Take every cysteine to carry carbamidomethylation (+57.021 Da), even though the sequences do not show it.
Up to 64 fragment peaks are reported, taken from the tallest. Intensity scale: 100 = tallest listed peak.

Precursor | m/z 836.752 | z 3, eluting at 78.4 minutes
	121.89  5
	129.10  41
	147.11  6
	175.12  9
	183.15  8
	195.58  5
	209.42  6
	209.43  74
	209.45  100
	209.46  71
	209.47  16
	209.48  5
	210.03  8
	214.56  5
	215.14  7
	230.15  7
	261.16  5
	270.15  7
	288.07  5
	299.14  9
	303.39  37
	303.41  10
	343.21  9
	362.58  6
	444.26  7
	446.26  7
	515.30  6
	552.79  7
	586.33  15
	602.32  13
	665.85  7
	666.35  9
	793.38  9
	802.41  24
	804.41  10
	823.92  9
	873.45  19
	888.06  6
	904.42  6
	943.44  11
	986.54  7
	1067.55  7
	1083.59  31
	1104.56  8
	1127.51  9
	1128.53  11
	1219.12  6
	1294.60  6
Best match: STVKADPDEPSPSNPLASEAATPAR [almost certain]
PTMs: none | Calculated monoisotopic mass: 2507.2140 Da | Share of listed intensity explained: 25% | Cleavages seen: 12 of 24 | Protein match: Aspartyl-tRNA synthetase, mitochondrial, isoform D (AspRS-m, M9PDL2) | Species: Drosophila melanogaster | Observed mass: 2507.234 Da
Peak identities: 1083.59 y11, 802.41 y8, 873.45 y9, 586.33 y6, 602.32 b6, 943.44 b9, 175.12 y1, 343.21 y3, 1127.51 b11, 299.14 int PSN, 986.54 y10, 444.26 y4, 270.15 b3-H2O, 515.30 y5, 1294.60 b13-NH3

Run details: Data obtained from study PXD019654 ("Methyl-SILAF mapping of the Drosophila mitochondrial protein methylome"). Taxon: Drosophila melanogaster. Protease used: trypsin. The data were collected using HCD fragmentation.